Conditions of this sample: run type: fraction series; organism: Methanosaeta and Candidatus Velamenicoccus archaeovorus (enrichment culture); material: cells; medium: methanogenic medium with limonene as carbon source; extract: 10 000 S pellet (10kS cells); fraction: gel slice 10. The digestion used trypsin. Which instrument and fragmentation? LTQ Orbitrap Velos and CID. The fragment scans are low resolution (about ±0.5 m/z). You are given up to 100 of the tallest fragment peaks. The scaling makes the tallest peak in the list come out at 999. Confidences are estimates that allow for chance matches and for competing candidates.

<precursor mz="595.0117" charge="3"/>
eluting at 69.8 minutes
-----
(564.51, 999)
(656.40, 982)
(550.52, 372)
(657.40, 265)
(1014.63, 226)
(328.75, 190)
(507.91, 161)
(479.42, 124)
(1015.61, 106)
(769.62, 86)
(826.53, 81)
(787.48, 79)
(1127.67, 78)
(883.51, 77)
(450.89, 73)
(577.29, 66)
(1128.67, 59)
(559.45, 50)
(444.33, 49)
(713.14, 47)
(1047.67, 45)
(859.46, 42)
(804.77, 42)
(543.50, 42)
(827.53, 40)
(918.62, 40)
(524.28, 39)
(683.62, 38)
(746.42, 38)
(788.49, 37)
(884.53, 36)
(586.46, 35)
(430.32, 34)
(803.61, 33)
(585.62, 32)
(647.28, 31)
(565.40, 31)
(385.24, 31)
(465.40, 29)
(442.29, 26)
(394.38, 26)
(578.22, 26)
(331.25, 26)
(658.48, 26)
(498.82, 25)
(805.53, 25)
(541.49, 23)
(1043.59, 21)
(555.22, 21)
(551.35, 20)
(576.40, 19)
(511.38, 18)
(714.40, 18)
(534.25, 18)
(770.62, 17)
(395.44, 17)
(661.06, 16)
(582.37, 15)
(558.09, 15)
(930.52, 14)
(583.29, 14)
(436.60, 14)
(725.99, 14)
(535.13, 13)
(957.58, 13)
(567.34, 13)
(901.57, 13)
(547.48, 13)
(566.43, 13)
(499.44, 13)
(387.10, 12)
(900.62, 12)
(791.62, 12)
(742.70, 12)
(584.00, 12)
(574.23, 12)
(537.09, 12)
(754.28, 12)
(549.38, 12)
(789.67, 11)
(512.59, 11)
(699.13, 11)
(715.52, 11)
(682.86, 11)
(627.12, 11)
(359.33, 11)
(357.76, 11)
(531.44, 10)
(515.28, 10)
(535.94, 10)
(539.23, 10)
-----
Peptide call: RGAILFELGGIPEALAR 0.99
Modifications: none
Elemental formula: C81H135N23O22
Intensity explained: 68%
Bonds covered: 8 of 16
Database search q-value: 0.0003
Precursor neutral mass: 1782.013 Da
Order not fixed by the main ion series: R1-E7, L15-R17
Fragment assignments:
mz,ion
430.32,y4
559.45,y5
656.40,y6
328.75,y6++
826.53,y8
883.51,y9
787.48,b7
450.89,b8++
479.42,b9++
1014.63,b10
507.91,b10++
1127.67,b11
564.51,b11++
713.14,b14++
769.62,b15++ or y7
657.40,y6 isotope
788.49,b7 isotope
827.53,y8 isotope
884.53,y9 isotope
1015.61,b10 isotope
1128.67,b11 isotope